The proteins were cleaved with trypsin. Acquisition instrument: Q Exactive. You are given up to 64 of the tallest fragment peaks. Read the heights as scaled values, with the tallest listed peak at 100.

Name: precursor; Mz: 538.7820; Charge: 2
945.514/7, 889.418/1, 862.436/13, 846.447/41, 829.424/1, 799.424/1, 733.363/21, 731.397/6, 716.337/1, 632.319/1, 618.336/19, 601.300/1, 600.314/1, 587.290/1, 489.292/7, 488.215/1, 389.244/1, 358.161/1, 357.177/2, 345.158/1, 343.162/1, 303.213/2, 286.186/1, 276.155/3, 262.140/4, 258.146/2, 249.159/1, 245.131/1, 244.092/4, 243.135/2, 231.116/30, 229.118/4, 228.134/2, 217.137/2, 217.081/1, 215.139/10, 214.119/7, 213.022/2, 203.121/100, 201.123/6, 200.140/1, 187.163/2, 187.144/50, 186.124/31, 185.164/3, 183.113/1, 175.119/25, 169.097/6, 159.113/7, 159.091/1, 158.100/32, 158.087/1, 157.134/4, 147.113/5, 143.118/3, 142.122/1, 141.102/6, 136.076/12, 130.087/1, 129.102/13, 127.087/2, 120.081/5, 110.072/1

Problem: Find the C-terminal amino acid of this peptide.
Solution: R, that is, arginine.

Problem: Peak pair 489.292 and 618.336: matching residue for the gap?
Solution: Gap 129.044: glutamate (E), residue mass 129.043.

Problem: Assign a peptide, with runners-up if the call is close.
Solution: MVLDEWKR
Confidence: confident
Alternative assignments: none

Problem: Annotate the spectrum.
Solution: 203.121: a2 | 846.447: y6 | 231.116: b2 | 175.119: y1 | 733.363: y5 | 618.336: y4 | 489.292: y3 | 945.514: y7 | 201.123: int(LD-CO) | 229.118: int(LD) | 303.213: y2 | 358.161: int(LDE) | 159.091: imm W | 716.337: y5-NH3 | 286.186: y2-NH3 | 829.424: y6-NH3
Probable second peptide in the scan: NVMIENIDK [z=2] - 147.113: y1 | 214.119: b2 | 262.140: y2 | 345.158: b3 | 587.290: b5 | 731.397: y6 | 862.436: y7